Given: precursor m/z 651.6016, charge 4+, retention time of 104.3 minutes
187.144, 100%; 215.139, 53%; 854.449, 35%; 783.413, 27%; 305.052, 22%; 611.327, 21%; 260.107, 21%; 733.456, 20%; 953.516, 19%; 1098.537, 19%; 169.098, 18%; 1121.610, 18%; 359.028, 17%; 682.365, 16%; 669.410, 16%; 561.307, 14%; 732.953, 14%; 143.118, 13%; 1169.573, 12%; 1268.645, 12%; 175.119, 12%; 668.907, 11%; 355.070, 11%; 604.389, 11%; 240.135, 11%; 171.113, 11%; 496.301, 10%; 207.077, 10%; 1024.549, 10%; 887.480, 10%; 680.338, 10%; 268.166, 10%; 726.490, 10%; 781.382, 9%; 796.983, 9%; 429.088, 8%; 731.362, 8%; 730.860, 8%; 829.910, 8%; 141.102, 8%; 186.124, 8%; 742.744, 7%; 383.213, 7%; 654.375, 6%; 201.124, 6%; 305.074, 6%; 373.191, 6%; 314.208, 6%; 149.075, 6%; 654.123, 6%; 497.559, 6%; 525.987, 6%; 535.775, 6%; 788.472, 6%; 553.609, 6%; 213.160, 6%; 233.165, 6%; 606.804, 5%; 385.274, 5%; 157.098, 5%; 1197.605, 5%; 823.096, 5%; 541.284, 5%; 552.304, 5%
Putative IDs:
1. TLVALFTDHQWVAPAVATADLHAR (very strong, 99%)
Precursor error: +4.5 ppm; Bond coverage: 12 of 23; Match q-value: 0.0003; Observed mass: 2602.377 Da; Stretches of unproven order: T1-L2, A4-A13, H22-A23
Fragment ions: 175.119 y1 +R, 383.213 y3 +HA, 496.301 y4 +L, 611.327 y5 +D, 682.365 y6 +A, 783.413 y7 +T, 854.449 y8 +A, 953.516 y9 +V, 1024.549 y10 +A, 1121.610 y11 +P, 561.307 y11^2, 215.139 b2 +TL, 314.208 b3 +V, 552.304 y11-H2O^2, 187.144 a2, 141.102 int AP-CO, 143.118 int VA-CO, 169.098 int AP, 171.113 int VA, 213.160 int LV, 240.135 int APA, 268.166 int VAP

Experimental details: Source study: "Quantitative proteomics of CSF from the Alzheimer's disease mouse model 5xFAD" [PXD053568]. Taxon: Mus musculus. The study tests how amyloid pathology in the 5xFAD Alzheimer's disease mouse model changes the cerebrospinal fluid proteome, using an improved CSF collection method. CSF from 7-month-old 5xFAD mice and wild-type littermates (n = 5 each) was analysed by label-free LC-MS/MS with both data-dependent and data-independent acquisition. Digestion protease: trypsin. Precursors were fragmented using HCD; instrument: Q Exactive HF.